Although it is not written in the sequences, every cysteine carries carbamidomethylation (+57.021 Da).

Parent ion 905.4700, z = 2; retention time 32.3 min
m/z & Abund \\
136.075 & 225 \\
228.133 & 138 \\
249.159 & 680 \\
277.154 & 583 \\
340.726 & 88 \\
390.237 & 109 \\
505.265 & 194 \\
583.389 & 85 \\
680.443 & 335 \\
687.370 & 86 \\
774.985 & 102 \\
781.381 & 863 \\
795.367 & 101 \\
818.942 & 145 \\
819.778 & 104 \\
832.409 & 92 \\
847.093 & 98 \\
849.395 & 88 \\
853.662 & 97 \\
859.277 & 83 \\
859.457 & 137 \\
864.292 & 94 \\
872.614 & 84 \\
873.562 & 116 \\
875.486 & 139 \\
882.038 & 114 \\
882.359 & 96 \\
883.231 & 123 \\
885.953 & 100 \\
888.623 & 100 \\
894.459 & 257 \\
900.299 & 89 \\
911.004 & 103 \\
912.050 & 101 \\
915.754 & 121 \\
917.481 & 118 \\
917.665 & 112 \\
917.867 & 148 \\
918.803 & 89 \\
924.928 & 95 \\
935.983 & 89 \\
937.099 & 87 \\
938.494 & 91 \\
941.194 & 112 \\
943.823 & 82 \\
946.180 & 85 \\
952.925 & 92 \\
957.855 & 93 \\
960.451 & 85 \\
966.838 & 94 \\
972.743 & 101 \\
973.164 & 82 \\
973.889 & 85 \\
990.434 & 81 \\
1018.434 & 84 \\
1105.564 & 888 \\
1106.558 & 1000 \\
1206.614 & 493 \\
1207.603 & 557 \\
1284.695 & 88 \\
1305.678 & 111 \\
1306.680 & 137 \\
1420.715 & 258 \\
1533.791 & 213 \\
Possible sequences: {"YILN[Deamidated]VTPNLPNFFEK": "highly likely, 90%"}
Modifications: deamidation on N4
Elemental formula: C87H128N18O24
Mass error: -5.2 ppm
Share of listed intensity explained: 51%
Protein: Dual specificity protein phosphatase 9 (DUSP9, Q99956)
Residues: 232-246
Taxon: Homo sapiens
Observed mass: 1808.925 Da
What each peak is: 136.08 = imm(Y) | 228.13 = int(NL) | 249.16 = a2 | 277.15 = b2 | 390.24 = b3 | 505.27 = b4 | 687.37 = b6-H2O | 781.38 = y6 | 1105.56 = y9 | 1106.56 = y9 isotope | 1206.61 = y10 | 1305.68 = y11 | 1306.68 = y11 isotope | 1420.72 = y12 | 1533.79 = y13

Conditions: The material is from Homo sapiens. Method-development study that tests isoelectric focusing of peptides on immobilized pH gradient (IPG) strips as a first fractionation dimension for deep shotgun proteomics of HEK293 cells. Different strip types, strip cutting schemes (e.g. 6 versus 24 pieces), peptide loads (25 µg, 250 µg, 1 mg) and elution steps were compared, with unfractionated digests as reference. Experimental condition: run type: fraction series; strain: HEK293; material: cells; fraction: 14. Digestion: trypsin. The technique used to fragment the peptides was HCD.